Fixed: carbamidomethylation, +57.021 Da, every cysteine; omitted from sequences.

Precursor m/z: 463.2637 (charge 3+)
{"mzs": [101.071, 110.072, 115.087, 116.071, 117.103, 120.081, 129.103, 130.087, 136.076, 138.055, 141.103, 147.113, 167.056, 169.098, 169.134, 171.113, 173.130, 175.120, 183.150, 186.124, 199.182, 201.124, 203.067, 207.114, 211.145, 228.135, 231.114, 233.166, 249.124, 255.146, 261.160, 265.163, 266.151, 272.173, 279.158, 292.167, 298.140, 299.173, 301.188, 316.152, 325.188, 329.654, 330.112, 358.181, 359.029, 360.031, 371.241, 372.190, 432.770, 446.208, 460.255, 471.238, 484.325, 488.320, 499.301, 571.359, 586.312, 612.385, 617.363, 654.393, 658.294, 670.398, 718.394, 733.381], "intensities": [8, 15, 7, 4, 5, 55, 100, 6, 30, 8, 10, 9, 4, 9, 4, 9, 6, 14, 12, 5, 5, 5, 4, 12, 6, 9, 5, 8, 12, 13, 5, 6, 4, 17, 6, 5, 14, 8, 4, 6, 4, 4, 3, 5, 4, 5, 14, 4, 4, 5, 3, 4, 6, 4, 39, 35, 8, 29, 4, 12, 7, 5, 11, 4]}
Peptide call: YKPAPIM(ox)SLVPR
Chance of being right: 99%
Modified residues: oxidation on M7
Molecular formula: C64H106N16O16S
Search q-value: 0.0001
Measured neutral mass: 1386.769 Da
Order not shown by the fragments: Y1-K2, P3-A4
Fragment assignments:
571.36 y5
136.08 imm Y
272.17 y2
371.24 y3
175.12 y1
255.15 y2-17
654.39 y6-64
718.39 y6
484.33 y4
279.16 b5(2+)
292.17 b2
186.12 y3(2+)
670.40 b6
358.18 internal PIM(ox)
266.15 internal PAP
372.19 b3-17
460.26 b4

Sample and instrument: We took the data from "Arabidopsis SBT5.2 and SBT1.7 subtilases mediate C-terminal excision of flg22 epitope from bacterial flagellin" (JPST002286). Sample conditions: organism: Arabidopsis thaliana; strain: Columbia; material: submerged culture medium; genotype: wild type; medium: B5 liquid medium with 1% sucrose; extract: Lys-C/trypsin digest. Proteins were cut into peptides with trypsin. Instrument used: Q Exactive. Fragmentation used: HCD.